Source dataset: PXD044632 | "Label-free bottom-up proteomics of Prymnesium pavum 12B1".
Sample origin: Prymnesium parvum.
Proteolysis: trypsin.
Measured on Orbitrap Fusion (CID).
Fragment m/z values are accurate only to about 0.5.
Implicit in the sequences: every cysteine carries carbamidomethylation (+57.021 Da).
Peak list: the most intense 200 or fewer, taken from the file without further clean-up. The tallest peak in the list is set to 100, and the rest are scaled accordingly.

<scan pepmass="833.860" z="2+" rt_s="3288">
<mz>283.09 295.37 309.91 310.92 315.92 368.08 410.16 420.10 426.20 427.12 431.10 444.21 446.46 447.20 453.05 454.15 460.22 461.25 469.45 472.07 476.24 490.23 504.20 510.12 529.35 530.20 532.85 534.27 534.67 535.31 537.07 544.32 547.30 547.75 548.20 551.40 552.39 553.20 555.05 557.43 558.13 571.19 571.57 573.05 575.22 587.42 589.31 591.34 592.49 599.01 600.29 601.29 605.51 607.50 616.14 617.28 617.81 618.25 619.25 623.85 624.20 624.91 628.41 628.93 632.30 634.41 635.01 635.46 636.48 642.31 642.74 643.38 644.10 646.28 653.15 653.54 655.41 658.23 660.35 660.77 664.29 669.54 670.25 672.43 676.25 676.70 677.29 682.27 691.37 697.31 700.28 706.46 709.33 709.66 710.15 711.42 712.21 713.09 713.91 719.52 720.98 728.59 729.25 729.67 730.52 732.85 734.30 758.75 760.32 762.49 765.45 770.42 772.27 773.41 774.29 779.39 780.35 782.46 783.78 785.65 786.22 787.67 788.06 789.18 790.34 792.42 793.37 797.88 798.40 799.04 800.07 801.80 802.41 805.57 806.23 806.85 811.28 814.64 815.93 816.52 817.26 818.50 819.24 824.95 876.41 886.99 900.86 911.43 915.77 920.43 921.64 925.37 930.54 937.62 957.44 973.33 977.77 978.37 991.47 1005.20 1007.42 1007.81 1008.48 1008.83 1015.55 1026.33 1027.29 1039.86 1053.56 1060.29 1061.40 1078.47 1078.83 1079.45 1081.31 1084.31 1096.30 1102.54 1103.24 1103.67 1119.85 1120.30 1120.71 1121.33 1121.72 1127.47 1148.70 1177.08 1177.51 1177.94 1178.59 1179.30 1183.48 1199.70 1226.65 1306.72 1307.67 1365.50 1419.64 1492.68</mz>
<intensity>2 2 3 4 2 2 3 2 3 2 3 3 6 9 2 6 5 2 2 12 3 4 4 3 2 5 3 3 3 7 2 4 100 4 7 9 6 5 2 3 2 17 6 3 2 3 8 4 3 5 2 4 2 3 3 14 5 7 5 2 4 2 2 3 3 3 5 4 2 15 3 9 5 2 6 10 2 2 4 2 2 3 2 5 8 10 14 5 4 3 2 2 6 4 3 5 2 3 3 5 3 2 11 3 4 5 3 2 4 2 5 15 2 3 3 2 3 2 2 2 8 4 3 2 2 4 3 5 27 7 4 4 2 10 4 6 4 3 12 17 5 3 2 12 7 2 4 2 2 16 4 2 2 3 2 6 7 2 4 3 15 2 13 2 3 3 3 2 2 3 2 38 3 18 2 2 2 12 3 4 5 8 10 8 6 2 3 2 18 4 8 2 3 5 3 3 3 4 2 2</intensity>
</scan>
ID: EGSSEVASDEEPFQR - 99%
Formula: C68H103N19O30
Source protein: acetyl-CoA C-acetyltransferase (AB1Y20_003737, A0AB34J744)
Residues: 208-222
Organism: Prymnesium parvum
Neutral mass: 1665.705 Da
Order not shown by the fragments: E1-E5, P12-Q14
Explained peaks:
b5-H2O	472.07
b5	490.23
y4-H2O	529.35
y4	547.30
b6-H2O	571.19
b7-H2O	642.31
b7	660.35
y5	676.25
b8-H2O	729.25
y6	805.57
p-H2O++	824.95
y7	920.43
b10	991.47
y8	1007.42
y9	1078.47
b11-H2O	1102.54
y10	1177.51
b14	1492.68